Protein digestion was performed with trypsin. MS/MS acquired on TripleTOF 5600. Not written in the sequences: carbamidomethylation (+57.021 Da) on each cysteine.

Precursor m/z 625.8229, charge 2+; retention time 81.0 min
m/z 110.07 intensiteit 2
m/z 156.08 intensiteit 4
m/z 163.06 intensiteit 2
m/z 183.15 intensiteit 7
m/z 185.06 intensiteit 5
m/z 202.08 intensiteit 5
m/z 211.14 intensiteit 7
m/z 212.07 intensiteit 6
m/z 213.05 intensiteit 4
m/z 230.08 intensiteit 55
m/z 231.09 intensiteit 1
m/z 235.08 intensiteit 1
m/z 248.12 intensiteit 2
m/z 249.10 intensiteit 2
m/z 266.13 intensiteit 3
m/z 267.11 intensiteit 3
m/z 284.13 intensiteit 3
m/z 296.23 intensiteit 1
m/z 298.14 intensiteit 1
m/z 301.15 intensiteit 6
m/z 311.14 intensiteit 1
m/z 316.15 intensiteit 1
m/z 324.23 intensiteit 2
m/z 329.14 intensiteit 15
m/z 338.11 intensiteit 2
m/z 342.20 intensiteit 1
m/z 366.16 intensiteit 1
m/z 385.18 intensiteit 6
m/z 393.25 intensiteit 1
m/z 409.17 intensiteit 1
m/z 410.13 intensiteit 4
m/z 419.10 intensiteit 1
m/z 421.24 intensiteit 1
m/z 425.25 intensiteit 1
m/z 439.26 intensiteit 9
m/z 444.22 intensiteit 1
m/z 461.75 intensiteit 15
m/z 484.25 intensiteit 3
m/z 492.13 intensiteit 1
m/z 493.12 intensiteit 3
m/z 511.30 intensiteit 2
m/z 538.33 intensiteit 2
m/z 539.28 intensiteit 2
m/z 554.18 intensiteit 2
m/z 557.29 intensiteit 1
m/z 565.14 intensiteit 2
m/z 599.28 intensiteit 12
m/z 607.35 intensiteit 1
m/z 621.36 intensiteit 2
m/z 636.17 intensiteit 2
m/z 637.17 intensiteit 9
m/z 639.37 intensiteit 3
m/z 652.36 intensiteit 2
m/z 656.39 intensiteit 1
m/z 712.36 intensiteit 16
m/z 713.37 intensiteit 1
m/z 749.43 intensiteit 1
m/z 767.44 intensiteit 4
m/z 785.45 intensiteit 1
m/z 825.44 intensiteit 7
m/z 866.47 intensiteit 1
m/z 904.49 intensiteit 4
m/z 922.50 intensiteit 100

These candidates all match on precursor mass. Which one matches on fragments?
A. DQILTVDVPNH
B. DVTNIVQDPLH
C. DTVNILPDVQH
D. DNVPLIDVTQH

Answer: D, DNVPLIDVTQH.

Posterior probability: 99%
Peak annotations: 922.50 -> y8, 230.08 -> b2, 712.36 -> y6, 329.14 -> b3, 461.75 -> y8(2+), 599.28 -> y5, 439.26 -> int(PLID), 211.14 -> int(PL), 825.44 -> y7, 183.15 -> int(PL-28), 385.18 -> y3, 212.07 -> b2-18, 301.15 -> a3, 202.08 -> a2, 156.08 -> y1, 213.05 -> b2-17, 904.49 -> y8-18, 284.13 -> y2, 484.25 -> y4, 267.11 -> y2-17, 639.37 -> int(PLIDVT), 511.30 -> y9(2+), 539.28 -> b5, 652.36 -> b6, 110.07 -> imm. H, 342.20 -> int(LID), 866.47 -> b8, 311.14 -> b3-18, 409.17 -> b4-17